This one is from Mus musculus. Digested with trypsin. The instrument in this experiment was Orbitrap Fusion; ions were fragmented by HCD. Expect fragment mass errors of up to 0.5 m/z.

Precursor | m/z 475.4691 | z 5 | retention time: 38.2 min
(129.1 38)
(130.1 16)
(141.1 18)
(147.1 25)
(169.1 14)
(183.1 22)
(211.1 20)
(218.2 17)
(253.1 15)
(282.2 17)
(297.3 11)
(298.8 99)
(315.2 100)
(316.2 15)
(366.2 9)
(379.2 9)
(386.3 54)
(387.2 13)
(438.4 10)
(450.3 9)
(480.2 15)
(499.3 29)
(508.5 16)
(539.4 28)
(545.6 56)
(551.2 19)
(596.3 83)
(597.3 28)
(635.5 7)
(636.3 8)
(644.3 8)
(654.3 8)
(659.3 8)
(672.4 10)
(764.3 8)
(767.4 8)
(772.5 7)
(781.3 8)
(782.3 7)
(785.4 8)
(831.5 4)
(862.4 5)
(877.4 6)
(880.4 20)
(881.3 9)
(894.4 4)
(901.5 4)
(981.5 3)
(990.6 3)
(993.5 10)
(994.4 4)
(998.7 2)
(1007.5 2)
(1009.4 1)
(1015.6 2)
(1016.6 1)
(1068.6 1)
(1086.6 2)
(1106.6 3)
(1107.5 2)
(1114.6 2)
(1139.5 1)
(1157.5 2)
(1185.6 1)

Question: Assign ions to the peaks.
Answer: y1 +K 147.1, y2 +A 218.2, y3 +P 315.2, y4 +A 386.3, y5 +L 499.3, y6 +P 596.3, y6^2+ 298.8, y11 1139.5, b4 480.2, b8 880.4, b9 +L 993.5, b10 +L 1106.6, b12^3+ +KN 450.3, y1-H2O 129.1, b2-NH3 211.1, b8-H2O 862.4, a6 636.3, b5^2+ or y3-H2O 297.3, y4 isotope 387.2, y6 isotope 597.3, b8 isotope 881.3, b9 isotope 994.4, b10 isotope 1107.5

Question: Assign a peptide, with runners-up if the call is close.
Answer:
1) VQDHIASELLKNKDSVPLAPAK	99%